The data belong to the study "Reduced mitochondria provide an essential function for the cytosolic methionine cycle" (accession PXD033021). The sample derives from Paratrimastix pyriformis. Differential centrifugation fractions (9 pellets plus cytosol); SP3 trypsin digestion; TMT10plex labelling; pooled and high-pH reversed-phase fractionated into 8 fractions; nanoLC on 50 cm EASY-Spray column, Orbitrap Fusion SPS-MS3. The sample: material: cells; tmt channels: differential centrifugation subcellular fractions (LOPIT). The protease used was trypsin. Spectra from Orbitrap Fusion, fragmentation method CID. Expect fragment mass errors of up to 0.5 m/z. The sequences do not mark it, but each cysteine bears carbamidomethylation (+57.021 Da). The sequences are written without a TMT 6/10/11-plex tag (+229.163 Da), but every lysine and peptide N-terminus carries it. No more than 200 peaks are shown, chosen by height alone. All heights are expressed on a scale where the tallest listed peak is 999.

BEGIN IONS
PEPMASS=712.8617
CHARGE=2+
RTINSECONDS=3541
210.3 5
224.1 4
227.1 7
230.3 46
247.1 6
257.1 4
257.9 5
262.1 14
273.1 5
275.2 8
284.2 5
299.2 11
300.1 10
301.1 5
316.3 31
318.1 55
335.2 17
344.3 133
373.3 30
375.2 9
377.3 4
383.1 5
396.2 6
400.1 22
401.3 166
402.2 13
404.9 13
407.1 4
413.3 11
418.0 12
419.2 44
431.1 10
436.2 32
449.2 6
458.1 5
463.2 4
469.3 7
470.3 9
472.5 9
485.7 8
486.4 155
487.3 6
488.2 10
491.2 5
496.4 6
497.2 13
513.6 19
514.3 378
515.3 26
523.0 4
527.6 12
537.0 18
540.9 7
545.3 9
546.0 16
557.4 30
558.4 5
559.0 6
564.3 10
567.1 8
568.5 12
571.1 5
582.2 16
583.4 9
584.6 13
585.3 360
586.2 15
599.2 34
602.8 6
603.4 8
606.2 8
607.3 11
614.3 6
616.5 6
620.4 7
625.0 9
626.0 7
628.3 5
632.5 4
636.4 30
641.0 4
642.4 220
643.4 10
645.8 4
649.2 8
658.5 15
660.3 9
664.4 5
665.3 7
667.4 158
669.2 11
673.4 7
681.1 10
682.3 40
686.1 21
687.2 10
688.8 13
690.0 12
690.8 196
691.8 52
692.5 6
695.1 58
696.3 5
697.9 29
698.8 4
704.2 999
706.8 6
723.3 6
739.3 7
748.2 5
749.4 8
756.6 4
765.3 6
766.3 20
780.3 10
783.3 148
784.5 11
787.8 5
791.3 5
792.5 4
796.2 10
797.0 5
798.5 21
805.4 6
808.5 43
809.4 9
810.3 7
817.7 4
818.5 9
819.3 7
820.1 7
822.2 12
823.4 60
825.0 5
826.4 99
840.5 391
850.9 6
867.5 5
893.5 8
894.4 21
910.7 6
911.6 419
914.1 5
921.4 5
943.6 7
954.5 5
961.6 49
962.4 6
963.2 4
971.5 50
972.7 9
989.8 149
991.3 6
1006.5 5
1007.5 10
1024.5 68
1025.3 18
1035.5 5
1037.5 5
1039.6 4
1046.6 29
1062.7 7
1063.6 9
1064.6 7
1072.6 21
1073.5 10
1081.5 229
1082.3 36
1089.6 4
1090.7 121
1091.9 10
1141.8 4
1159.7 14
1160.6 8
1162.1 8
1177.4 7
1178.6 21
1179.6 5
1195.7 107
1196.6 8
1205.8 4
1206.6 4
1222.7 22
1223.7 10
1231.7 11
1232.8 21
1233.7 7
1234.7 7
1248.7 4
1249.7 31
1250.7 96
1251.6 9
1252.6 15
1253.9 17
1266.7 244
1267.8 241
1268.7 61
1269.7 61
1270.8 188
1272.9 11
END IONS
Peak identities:
| m/z | ion |
|---|---|
| 436.2 | y3 |
| 599.2 | y4 |
| 783.3 | y6 |
| 840.5 | y7 |
| 911.6 | y8 |
| 1024.5 | y9 |
| 1081.5 | y10 |
| 344.3 | b1 |
| 401.3 | b2 |
| 514.3 | b3 |
| 585.3 | b4 |
| 642.4 | b5 |
| 826.4 | b7 |
| 989.8 | b8 |
| 1090.7 | b9 |
| 1250.7 | b10 |
| 318.1 | y2-NH3 |
| 419.2 | y3-NH3 |
| 766.3 | y6-NH3 |
| 823.4 | y7-NH3 |
| 894.4 | y8-NH3 |
| 808.5 | b7-H2O |
| 971.5 | b8-H2O |
| 1072.6 | b9-H2O |
| 1232.8 | b10-H2O |
| 316.3 | a1 |
| 373.3 | a2 |
| 486.4 | a3 |
| 557.4 | a4 |
| 798.5 | a7 |
| 961.6 | a8 |
| 1222.7 | a10 |
| 704.2 | precursor-H2O++ |
| 402.2 | b2 isotope |
| 515.3 | b3 isotope |
| 586.2 | b4 isotope |
| 643.4 | b5 isotope |
| 784.5 | y6 isotope |
| 809.4 | b7-H2O isotope |
| 972.7 | b8-H2O isotope |
| 1025.3 | y9 isotope |
| 1073.5 | b9-H2O isotope |
| 1091.9 | b9 isotope |
| 1233.7 | b10-H2O isotope |
| 1251.6 | b10 isotope |
Top candidate: NGLAGPSYTCR
Posterior probability: 99%
Modified residues: only the fixed ones
Calculated monoisotopic mass: 1423.7081 Da
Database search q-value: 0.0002
Protein match: Tenascin (PAPYR_951, A0ABQ8UT77)
Position in protein: 825-835
Protein's organism: Paratrimastix pyriformis
Measured neutral mass: 1423.709 Da
Residues whose order the peaks leave open: P6-S7